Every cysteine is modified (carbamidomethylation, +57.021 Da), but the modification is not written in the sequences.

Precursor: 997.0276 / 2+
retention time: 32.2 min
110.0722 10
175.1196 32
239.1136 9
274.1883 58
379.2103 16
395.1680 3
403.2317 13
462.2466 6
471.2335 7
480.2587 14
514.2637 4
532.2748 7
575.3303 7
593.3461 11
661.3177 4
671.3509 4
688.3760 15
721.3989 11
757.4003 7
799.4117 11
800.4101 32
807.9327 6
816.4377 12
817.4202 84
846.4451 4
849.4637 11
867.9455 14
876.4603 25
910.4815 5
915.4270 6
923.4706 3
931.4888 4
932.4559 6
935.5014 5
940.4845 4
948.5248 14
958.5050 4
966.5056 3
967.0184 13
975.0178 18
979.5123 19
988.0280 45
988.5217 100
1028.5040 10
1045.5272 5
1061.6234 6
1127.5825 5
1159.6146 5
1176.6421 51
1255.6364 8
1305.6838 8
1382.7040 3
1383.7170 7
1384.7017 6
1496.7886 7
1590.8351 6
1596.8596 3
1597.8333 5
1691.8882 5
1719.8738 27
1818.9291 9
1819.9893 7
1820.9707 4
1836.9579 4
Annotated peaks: y1 +R (175.1196), y2 +V (274.1883), y3 +E (403.2317), y4 +E (532.2748), y5 +R (688.3760), y6 +Q(deam) (817.4202), y7 +D (932.4559), y8 +L (1045.5272), y12^2 (757.4003), y13^2 +T (807.9327), y14^2 +H (876.4603), y15^2 +Q (940.4845), b3 +LQH (379.2103), b4 +T (480.2587), b5 +L (593.3461), b6 +Q (721.3989), b7 +Q (849.4637), b8 +V (948.5248), b9 +L (1061.6234), b10 +D (1176.6421), b11 +Q(deam) (1305.6838), b13 +RE (1590.8351), b14 +E (1719.8738), b15 +V (1818.9291), y4-H2O (514.2637), y5-NH3 (671.3509), y6-H2O (799.4117), y7-NH3 (915.4270), y8-NH3 (1028.5040), y9-NH3 (1127.5825), y10-NH3 (1255.6364), y11-H2O (1382.7040), y12-NH3 (1496.7886), y13-H2O (1596.8596), y13-NH3 (1597.8333), y14-NH3^2 (867.9455), b4-H2O (462.2466), b5-H2O (575.3303), b10-NH3 (1159.6146), a14 (1691.8882), parent-H2O^2 (988.0280), parent-NH3^2 (988.5217), int. HT (239.1136), imm H (110.0722)
Assignment: LQHTLQQVLDQ(deam)REEVR
Match confidence: very high, 99%
Modified residues: deamidation on Q11
Calculated monoisotopic mass: 1992.0389 Da
Precursor error: +0.9 ppm
Intensity explained: 81%
Observed mass: 1992.041 Da
Order taken from the database: none

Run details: Sample from Homo sapiens. The digesting enzyme was trypsin. For these spectra the fragmentation method was HCD.